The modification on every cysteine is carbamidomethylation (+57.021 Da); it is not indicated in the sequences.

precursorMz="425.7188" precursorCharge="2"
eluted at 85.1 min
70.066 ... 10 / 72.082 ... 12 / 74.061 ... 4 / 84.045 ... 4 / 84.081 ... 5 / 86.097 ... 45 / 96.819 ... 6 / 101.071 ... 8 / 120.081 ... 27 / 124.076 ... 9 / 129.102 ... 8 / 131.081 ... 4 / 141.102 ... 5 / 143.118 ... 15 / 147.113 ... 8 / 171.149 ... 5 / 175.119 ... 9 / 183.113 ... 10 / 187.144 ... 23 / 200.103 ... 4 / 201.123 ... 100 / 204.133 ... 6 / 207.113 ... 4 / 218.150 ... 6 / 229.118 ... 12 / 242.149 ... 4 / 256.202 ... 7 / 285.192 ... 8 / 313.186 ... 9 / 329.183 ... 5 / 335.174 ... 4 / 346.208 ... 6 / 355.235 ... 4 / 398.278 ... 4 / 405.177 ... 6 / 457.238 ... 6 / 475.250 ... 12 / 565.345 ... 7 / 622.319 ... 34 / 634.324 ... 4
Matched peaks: imm(E-18) = 84.045, imm(K-17) = 84.081, imm(L/I) = 86.097, imm(Q) = 101.071, imm(F) = 120.081, y1-18 = 129.102, y1 = 147.113, int QA = 200.103, a2 = 201.123, y2 = 218.150, b2 = 229.118, y3-17 = 329.183, y3 = 346.208, int FEQ = 405.177, y4-18 = 457.238, y4 = 475.250, y5 = 622.319
Peptide call: DLFEQAK, probability 0.98
Mods: none; Error: -0.2 ppm; Matched intensity: 63%; Backbone bonds with an ion: 5 of 6; Measured neutral mass: 849.423 Da; Stretches of unproven order: D1-L2

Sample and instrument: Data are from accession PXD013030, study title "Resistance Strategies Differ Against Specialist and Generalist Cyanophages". Sample details: organism: Synechococcus; treatment: uninfected. Proteins were digested with trypsin. Fragmentation was carried out by HCD, with Q Exactive as the instrument.